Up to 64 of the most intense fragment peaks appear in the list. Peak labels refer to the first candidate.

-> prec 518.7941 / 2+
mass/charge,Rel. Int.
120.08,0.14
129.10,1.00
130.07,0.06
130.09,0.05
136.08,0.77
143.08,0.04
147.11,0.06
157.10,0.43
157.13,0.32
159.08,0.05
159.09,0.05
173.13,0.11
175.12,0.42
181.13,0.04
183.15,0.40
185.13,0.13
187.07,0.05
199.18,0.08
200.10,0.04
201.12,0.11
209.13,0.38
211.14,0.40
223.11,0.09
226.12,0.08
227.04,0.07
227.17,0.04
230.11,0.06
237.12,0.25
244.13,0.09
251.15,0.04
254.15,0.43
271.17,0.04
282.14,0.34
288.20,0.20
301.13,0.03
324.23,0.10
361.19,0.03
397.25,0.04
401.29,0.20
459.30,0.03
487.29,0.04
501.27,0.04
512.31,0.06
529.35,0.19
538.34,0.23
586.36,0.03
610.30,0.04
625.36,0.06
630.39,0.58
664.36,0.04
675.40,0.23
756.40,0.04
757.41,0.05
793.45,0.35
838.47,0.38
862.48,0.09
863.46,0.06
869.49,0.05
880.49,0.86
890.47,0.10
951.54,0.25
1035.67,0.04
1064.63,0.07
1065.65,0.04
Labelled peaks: 175.12 (y1), 288.20 (y2), 401.29 (y3), 529.35 (y4), 630.39 (y5), 793.45 (y6), 880.49 (y7), 157.10 (b1), 244.13 (b2), 271.17 (y2-NH3), 863.46 (y7-NH3), 226.12 (b2-H2O), 129.10 (a1), 199.18 (int(LL-CO)), 227.17 (int(LL)), 230.11 (int(TQ)), 136.08 (Y immonium)
Possible sequences:
* [Carbamyl]-LSYTQLLR [probable]
PTMs: carbamylation on the N-terminus | Monoisotopic mass: 1035.5713 Da | Error: +2.3 ppm | Matched intensity: 49% | Backbone bonds with an ion: 7 of 7 | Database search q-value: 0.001 | From protein: Plectin (PLEC, Q15149) | Position in protein: 3992-3999 | Observed mass: 1035.574 Da

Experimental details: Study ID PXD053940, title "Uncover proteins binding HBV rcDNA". Organism: Homo sapiens. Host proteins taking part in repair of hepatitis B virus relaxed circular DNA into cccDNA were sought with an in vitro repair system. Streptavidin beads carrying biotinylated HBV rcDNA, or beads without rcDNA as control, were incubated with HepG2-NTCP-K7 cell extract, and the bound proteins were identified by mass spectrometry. The sample: strain: HepG2-NTCP-K7; material: cell extract; time: 5 min; extract: streptavidin bead pull-down, urea elution. Digest: trypsin. Recorded with HCD fragmentation (instrument: Orbitrap Exploris 480).